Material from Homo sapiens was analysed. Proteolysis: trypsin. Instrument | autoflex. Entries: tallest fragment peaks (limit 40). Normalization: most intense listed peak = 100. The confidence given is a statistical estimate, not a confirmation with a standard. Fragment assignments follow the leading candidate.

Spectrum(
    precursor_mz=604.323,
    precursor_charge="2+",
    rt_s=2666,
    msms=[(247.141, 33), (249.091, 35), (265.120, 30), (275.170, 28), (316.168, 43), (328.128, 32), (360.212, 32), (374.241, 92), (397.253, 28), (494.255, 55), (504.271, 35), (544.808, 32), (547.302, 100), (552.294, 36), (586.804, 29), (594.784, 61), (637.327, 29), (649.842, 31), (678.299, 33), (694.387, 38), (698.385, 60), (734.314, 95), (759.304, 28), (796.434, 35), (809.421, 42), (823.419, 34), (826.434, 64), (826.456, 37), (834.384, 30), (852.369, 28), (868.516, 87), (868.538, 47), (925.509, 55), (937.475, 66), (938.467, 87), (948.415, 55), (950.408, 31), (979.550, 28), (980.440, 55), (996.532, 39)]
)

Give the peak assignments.
275.170,y2
698.385,y5
826.434,y6
925.509,y7
547.302,y9++
809.421,y6-NH3

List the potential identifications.
NPAVQFLYQK, probability 0.99

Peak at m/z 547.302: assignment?
m/z 547.302 is due to y9++, that is, the last 9 residues (PAVQFLYQK), charge 2+.